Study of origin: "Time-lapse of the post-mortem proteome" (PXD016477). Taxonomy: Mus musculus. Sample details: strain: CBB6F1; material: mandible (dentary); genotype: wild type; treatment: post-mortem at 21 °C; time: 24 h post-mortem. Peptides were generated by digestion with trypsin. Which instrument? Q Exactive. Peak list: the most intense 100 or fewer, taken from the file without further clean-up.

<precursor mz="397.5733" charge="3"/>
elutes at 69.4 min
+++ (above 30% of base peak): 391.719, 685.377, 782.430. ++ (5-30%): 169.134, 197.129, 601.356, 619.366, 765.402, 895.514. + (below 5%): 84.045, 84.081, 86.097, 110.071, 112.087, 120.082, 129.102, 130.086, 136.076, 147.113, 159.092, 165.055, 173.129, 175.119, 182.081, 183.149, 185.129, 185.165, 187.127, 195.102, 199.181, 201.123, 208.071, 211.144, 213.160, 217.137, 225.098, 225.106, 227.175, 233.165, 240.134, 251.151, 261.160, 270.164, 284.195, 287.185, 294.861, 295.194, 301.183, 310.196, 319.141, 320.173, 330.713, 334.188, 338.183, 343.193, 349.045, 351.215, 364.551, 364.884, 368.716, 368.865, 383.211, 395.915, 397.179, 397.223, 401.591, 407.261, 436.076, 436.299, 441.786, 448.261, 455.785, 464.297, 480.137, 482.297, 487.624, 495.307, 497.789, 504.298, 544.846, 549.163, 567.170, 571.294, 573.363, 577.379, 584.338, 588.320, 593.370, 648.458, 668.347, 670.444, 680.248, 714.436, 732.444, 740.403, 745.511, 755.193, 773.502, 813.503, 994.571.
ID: VPVIPPRIHY 99%
Modifications: none
Chemical formula: C58H91N15O12
Calculated mass: 1189.6972 Da
Precursor error: +0.8 ppm
Cleavages seen: 8 of 9
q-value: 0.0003
Source protein: Prolargin (Prelp, Q9JK53)
Protein positions: 93-102
Neutral mass: 1189.698 Da
Order not shown by the fragments: R7-I8
Ion assignments:
86.097 → L/I immonium
110.071 → H immonium
112.087 → R-17 immonium
136.076 → Y immonium
169.134 → a2
182.081 → y1
183.149 → internal-IP-28
185.165 → internal-VI-28
197.129 → b2
211.144 → internal-IP
213.160 → internal-VI
251.151 → internal-IH
319.141 → y2
343.193 → y5^2+
351.215 → internal-PPR
364.551 → y9^3+
364.884 → y9^3+ iso1
391.719 → y6^2+
448.261 → y7^2+
464.297 → internal-IPPR
571.294 → y4-17
588.320 → y4
601.356 → internal-PPRIH
668.347 → y5-17
685.377 → y5
765.402 → y6-17
782.430 → y6
895.514 → y7